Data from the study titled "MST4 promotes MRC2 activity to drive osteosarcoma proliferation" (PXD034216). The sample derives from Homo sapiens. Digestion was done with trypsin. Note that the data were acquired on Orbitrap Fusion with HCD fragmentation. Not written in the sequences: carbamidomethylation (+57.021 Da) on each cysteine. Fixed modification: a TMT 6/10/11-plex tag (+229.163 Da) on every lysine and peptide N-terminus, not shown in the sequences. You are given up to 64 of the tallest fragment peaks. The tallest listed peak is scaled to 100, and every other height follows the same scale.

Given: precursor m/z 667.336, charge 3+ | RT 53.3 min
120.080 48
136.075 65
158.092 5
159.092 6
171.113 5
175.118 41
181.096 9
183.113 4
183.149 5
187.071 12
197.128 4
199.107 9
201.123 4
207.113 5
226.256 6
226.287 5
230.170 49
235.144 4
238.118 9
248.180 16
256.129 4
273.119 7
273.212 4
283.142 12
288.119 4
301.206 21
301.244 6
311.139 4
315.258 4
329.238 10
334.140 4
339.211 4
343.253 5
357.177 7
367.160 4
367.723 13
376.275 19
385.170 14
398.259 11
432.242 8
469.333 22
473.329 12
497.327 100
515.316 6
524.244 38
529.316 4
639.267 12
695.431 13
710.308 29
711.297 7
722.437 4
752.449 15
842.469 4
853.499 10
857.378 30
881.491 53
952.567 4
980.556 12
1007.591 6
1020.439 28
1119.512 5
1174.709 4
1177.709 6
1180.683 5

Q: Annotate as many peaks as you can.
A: y1 +R 175.12, y4 +SFD 524.24, y5 +D 639.27, y6 +A 710.31, y7 +F 857.38, y8 +Y 1020.44, y9 +V 1119.51, b1 +A 301.21, b2 +P 398.26, b3 +V 497.33, b5 +PT 695.43, b6 +G 752.45, b7 +E 881.49, b8 +V 980.56, y1-NH3 158.09, y2-NH3 273.12, a1 273.21, a3 469.33, a7 853.50, a8 952.57, internal-PT-CO 171.11, internal-PT-H2O 181.10, internal-GE 187.07, internal-PV 197.13, internal-PT 199.11, internal-PTG-H2O 238.12, internal-PTG 256.13, internal-YF-CO 283.14, internal-TGE 288.12, internal-YF 311.14, internal-FAD 334.14, internal-PTGE 385.17, immonium F 120.08, immonium Y 136.08, tag ion 230.17

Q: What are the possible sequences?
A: APVPTGEVYFADSFDR [very high]